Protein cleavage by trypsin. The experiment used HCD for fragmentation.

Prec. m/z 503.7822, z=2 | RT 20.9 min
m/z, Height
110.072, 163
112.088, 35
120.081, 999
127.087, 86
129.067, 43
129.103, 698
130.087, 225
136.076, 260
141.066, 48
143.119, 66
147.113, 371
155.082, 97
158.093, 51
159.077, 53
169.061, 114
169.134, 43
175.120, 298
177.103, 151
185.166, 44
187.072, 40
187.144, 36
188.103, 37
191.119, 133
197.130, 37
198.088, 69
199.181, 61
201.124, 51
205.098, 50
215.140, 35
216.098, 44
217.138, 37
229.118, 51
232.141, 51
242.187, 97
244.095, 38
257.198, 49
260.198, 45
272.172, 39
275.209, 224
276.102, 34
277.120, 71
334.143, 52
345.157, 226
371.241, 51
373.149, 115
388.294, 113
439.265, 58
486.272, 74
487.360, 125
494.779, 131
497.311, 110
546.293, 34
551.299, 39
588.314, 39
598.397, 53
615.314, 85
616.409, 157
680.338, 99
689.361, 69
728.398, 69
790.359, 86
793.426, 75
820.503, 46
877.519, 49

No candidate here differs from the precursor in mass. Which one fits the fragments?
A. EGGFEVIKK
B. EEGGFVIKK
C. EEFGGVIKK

Answer: A
Matching b and y ions: 10 for A, 6 for B and 6 for C.

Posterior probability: 99%
Peak labels:
ion	m/z
y1	147.113
y2	275.209
y3	388.294
y4	487.360
y5	616.409
y7	820.503
y8	877.519
y8²⁺	439.265
b2	187.072
b3	244.095
y1-H2O	129.103
y1-NH3	130.087
y2-H2O	257.198
y5-H2O	598.397
b2-H2O	169.061
b4-H2O	373.149
a2	159.077
a3	216.098
parent-H2O²⁺	494.779
int(GF-CO)	177.103
int(EV-CO)	201.124
int(GF)	205.098
int(EV)	229.118
int(IK)	242.187
int(FE)	277.120
int(GFE)	334.143
Imm-F	120.081